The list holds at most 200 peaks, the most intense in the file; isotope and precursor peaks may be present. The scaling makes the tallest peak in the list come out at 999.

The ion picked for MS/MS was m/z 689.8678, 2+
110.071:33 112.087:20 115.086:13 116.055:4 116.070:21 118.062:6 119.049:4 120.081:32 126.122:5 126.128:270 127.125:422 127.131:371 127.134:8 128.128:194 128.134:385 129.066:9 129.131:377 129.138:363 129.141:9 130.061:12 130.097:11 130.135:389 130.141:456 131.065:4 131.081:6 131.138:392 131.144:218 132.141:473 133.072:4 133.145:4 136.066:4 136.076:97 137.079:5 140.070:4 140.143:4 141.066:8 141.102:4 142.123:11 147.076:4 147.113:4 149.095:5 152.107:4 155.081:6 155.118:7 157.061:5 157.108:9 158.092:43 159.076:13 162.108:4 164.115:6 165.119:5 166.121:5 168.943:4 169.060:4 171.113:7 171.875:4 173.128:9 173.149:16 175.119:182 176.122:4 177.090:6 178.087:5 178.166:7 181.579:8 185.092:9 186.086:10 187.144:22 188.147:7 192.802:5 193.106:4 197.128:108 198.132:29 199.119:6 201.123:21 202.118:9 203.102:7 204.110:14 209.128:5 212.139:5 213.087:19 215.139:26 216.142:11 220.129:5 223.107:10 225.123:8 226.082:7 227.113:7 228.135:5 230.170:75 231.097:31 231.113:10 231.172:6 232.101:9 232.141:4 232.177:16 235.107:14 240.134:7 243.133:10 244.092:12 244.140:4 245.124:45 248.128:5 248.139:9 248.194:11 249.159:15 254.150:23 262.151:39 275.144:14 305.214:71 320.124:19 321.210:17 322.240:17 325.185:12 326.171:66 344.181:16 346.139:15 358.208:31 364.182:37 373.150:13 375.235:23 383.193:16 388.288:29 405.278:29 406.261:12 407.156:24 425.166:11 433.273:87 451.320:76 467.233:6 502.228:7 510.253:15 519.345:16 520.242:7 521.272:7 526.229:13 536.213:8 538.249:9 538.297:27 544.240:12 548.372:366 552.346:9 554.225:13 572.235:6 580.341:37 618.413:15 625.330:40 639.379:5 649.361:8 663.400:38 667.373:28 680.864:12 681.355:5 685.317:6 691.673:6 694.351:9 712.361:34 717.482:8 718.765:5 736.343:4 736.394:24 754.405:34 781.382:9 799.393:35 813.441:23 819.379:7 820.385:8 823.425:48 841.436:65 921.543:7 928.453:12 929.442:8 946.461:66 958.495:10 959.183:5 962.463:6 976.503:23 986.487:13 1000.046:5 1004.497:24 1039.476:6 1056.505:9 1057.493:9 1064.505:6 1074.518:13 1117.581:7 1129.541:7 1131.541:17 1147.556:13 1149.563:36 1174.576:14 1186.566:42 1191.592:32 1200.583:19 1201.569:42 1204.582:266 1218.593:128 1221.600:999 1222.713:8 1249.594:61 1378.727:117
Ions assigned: y1 175.12, y2 262.15, y3 375.24, y4 538.30, y5 625.33, y6 712.36, y7 799.39, y8 946.46, b1 433.27, b2 580.34, b3 667.37, b4 754.41, b5 841.44, b6 1004.50, b7 1117.58, y1-H2O 157.11, y1-NH3 158.09, y2-H2O 244.14, y2-NH3 245.12, y3-NH3 358.21, y4-NH3 521.27, y6-H2O 694.35, y7-H2O 781.38, y8-H2O 928.45, y8-NH3 929.44, b3-H2O 649.36, b4-H2O 736.39, b5-H2O 823.43, b6-H2O 986.49, a1 405.28, a2 552.35, a3 639.38, a5 813.44, a6 976.50, precursor-H2O++ 680.86, precursor-NH3++ 681.36, precursor 1378.73, int(SSSY) 425.17, immonium R-NH3 112.09, immonium F 120.08, immonium Y 136.08, tag ion 305.21, reporter ion 126.12, reporter ion 126.13, reporter ion 127.13, reporter ion 127.13, reporter ion 127.13, reporter ion 128.13, reporter ion 128.13, reporter ion 129.13, reporter ion 129.14, reporter ion 129.14, reporter ion 130.14, reporter ion 130.14, reporter ion 131.14, reporter ion 131.14, reporter ion 132.14, reporter ion 133.15, immonium Y isotope 137.08, y1 isotope 176.12
Possible peptides:
1) [TMTpro]-QFSSSYLSR	99%
Precursor error: -0.2 ppm
Intensity explained: 61%
Species: Homo sapiens
Stretches of unproven order: none

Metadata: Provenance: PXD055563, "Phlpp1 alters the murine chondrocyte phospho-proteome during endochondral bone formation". The sample was sourced from Mus musculus. Sample conditions: material: chondrocytes; extract: total protein (unenriched); fraction: 06. Protein cleavage by trypsin. What were the spectra measured on? Orbitrap Fusion Lumos.